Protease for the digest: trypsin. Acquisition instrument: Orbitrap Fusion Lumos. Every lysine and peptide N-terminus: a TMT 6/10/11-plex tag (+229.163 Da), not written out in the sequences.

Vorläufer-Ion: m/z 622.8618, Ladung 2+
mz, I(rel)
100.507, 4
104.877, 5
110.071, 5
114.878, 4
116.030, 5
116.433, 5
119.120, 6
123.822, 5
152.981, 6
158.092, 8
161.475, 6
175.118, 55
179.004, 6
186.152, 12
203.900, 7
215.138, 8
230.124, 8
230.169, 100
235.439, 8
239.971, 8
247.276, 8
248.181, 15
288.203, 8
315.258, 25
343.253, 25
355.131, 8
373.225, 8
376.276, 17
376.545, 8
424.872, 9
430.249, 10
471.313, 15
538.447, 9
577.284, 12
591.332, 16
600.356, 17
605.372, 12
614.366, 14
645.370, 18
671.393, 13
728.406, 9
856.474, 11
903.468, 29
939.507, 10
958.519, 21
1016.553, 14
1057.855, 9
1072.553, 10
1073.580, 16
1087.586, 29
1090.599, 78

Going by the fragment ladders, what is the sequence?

The precursor has m/z 622.8618 and charge 2+, which gives a neutral mass of 1243.709 Da.

Series: y; read from: C-terminus; start: water plus a proton (19.018):
y1 175.118: +156.100 = R
y2 288.203: +113.085 = L/I
y ion 645.370: +357.167 = a gap of unknown composition
From the final y ion to the whole peptide (MH+): 599.35 = a gap of unknown composition

b ladder, read from the N-terminal end, beginning with a proton (1.007):
b1 343.253: +342.246 = L/I with the terminal +229.16
b2 471.313: +128.060 = Q
b3 600.356: +129.043 = E
b4 671.393: +71.037 = A
b5 728.406: +57.013 = G
b6 856.474: +128.068 = Q
Remaining mass between the last b ion and MH+ - H2O: 370.23 = a gap of unknown composition

Given the precursor mass, the b ion at 856.474 and the y ion at 288.203 break bonds that are 101.05 apart: T

The matching sequence is LQEAGQTIR, which has a calculated mass of 1243.709 Da. These steps cannot tell L from I.

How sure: 99%
Fragment ions: whole tag 230.169; y1 175.118; b1 343.253; a1 315.258; y6 645.370; b3 600.356; b2 471.313; b4 671.393; b6 856.474; b7-H2O 939.507; b5 728.406; y2 288.203; y1-NH3 158.092